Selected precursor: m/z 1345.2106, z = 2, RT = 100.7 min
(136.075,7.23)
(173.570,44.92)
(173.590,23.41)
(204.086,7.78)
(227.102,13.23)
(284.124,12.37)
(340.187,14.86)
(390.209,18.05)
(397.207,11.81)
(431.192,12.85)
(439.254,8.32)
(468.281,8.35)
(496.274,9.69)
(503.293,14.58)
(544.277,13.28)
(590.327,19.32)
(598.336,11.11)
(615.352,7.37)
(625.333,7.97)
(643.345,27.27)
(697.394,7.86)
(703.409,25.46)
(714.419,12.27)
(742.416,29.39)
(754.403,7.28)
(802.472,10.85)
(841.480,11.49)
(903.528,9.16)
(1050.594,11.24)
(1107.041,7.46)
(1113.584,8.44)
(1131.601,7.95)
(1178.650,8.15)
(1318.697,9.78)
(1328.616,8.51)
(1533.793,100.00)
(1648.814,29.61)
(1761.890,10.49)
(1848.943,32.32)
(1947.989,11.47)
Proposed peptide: VVFGPELVSLDPEEQFTVLSLSAGR
Certainty: 99%
PTMs: none | Elemental formula: C122H193N29O39 | Error: +2.1 ppm | Bonds covered: 13 of 24 | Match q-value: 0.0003 | Species: Mus musculus | Measured neutral mass: 2688.407 Da
Explained peaks: 1533.79 [y14], 1848.94 [y17], 1648.81 [y15], 742.42 [b7], 703.41 [y7], 590.33 [y6], 390.21 [y4], 340.19 [internal-PEL], 503.29 [y5], 227.10 [internal-PE], 431.19 [internal-FGPE], 284.12 [internal-GPE], 714.42 [a7], 397.21 [internal-GPEL], 841.48 [b8], 1947.99 [y18], 1050.59 [y10], 802.47 [y8], 1761.89 [y16], 903.53 [y9], 439.25 [internal-PELV], 1178.65 [y11]

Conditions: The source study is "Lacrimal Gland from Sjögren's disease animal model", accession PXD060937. The material is from Mus musculus. Experimental condition: material: lacrimal gland; strain: NOR/LtJ (NOD-derived); health: Sjögren's disease model (dry eye); time: 38 weeks of age; extract: urea lysate, S-Trap tryptic digest. Enzyme used for proteolysis: trypsin. Fragmentation: HCD; instrument: Orbitrap Fusion ETD.